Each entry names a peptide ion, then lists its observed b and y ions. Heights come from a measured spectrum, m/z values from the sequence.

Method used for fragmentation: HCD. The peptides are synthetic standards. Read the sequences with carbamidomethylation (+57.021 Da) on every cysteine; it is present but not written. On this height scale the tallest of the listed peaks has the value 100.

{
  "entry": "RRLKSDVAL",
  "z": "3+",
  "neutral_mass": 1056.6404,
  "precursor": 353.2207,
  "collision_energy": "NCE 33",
  "mz": [132.102,157.108,203.139,277.698,313.210,321.214,378.727,426.294,428.262,463.780,641.421,756.448,855.516],
  "y": [20,1,4,2,1,1,100,2,12,11,1,1,1],
  "assignment": ["y1","b2(2+)","y2","b4(2+)","b2","b5(2+)","b6(2+)","b3","b7(2+)","b8(2+)","b5","b6","b7"]
}

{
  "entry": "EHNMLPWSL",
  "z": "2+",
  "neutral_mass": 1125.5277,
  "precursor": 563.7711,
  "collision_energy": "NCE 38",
  "mz": [110.071,132.102,219.134,267.109,381.152,502.266,512.192,625.276,722.329],
  "y": [38,65,62,60,100,12,73,66,10],
  "assignment": ["immonium H","y1","y2","b2","b3","y4","b4","b5","b6"]
}

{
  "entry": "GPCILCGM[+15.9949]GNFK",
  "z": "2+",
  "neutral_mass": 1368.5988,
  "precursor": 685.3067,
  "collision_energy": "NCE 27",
  "mz": [147.113,155.081,294.181,315.112,428.196,465.246,471.712,541.280,608.270,612.281,656.796,669.302,701.311,829.333,905.368,942.417,1055.501,1076.432,1215.532,1223.501],
  "y": [10,11,7,69,30,12,1,19,6,5,18,35,9,72,2,100,37,2,22,2],
  "assignment": ["y1","b2","y2","b3","b4","y4","y8(2+)","b5","y10(2+)","y5","y11(2+)","y6","b6","y7","b8","y8","y9","b10","y10","b11"]
}

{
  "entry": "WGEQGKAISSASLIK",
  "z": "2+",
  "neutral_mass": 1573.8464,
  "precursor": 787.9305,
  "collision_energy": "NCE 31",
  "mz": [147.113,244.108,260.197,373.151,373.281,460.313,501.209,531.350,558.278,601.794,601.859,618.382,658.336,666.380,686.326,694.891,705.414,757.363,818.498,870.447,889.535,957.479,1017.630,1044.511,1074.652,1115.548,1202.580,1315.664,1331.753,1388.774,1428.748],
  "y": [61,23,67,43,14,23,27,8,7,18,13,18,8,34,24,68,70,28,43,32,100,10,24,7,71,9,20,40,3,8,12],
  "assignment": ["y1","b2","y2","b3","y3","y4","b4","y5","b11(2+)","b12(2+)","y12(2+)","y6","b13(2+)","y13(2+)","b6","y14(2+)","y7","b7","y8","b8","y9","b9","y10","b10","y11","b11","b12","b13","y13","y14","b14"]
}